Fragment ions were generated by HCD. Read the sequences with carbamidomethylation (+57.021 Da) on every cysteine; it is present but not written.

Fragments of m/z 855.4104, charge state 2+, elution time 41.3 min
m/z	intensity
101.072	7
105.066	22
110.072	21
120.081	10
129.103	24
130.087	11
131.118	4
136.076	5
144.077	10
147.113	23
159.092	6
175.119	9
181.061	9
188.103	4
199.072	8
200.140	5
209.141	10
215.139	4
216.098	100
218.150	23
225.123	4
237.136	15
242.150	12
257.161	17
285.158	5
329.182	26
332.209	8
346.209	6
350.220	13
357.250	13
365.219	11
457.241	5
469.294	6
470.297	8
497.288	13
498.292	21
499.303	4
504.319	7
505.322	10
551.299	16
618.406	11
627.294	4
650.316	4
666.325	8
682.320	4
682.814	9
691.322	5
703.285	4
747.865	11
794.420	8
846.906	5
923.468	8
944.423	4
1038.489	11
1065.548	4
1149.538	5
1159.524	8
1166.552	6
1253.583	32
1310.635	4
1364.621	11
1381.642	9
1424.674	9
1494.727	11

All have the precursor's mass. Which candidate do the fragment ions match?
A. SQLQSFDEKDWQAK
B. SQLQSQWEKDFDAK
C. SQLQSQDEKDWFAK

Answer: C
Matched b and y ions per candidate: 15 for A, 13 for B and 19 for C.

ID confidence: confident
Annotated peaks:
m/z 101.072: imm. Q
m/z 120.081: imm. F
m/z 129.103: y1-H2O
m/z 130.087: y1-NH3
m/z 147.113: y1
m/z 159.092: imm. W
m/z 188.103: a2
m/z 199.072: b2-NH3
m/z 200.140: y2-H2O
m/z 216.098: b2
m/z 218.150: y2
m/z 242.150: QL internal
m/z 329.182: b3
m/z 365.219: y3
m/z 457.241: b4
m/z 551.299: y4
m/z 627.294: y10^2
m/z 666.325: y5
m/z 682.320: y11-H2O^2
m/z 682.814: y11-NH3^2
m/z 691.322: y11^2
m/z 747.865: y12^2
m/z 794.420: y6
m/z 846.906: precursor-NH3^2
m/z 923.468: y7
m/z 1038.489: y8
m/z 1159.524: b10
m/z 1166.552: y9
m/z 1253.583: y10
m/z 1364.621: y11-NH3
m/z 1381.642: y11
m/z 1494.727: y12